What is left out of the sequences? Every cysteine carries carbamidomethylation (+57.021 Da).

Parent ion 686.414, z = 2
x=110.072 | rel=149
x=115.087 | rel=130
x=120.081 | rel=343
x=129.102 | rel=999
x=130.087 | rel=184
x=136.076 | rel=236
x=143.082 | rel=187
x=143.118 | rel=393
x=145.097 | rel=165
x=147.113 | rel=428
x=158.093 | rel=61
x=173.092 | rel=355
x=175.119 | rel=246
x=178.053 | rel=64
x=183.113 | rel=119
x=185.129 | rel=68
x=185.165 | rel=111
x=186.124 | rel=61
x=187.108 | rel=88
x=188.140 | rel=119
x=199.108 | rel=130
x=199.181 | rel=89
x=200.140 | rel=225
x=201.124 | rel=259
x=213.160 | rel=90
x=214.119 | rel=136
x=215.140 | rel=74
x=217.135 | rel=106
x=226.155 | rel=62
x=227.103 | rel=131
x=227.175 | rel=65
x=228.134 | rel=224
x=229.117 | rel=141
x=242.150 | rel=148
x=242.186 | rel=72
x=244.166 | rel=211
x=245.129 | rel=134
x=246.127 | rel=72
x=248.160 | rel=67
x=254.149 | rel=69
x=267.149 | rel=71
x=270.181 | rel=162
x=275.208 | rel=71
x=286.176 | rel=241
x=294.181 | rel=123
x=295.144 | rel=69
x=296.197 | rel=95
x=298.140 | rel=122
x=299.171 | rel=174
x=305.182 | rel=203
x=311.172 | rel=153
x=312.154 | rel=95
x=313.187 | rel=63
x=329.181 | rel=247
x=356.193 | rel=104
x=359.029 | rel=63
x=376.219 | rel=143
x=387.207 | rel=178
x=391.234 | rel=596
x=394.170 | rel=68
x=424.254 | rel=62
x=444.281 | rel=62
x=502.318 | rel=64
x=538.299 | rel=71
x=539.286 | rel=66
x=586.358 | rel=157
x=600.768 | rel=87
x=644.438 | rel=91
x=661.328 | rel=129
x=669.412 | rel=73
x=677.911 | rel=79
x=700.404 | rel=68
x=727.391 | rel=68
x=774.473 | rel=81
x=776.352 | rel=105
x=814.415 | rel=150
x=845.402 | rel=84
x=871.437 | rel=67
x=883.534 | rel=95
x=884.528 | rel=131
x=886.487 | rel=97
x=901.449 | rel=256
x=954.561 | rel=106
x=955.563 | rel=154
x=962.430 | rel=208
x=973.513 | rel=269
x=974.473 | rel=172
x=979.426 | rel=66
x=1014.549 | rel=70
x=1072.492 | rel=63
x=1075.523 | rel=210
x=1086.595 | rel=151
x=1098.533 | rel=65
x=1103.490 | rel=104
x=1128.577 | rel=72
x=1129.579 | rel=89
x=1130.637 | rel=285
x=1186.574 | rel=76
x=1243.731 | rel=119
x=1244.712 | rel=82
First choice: KLGGEISVLVAGTK (high)
Calculated mass: 1370.8133 Da; Share of listed intensity explained: 18%; Cleavages seen: 8 of 13; Organism: Tenebrio molitor
Ions assigned:
y1-H2O+ 129.102
y1-NH3+ 130.087
y1+ 147.113
b2+ 242.186
y2+ 248.160
y3+ 305.182
y4+ 376.219
y9++ 444.281
y8+ 774.473
y12+ 1130.637
y13+ 1243.731

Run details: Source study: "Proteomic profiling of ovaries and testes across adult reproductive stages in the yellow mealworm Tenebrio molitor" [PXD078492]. This sample is of Tenebrio molitor origin. The protein sample was treated with trypsin for digestion. Instrument: Q Exactive HF (fragmentation by HCD).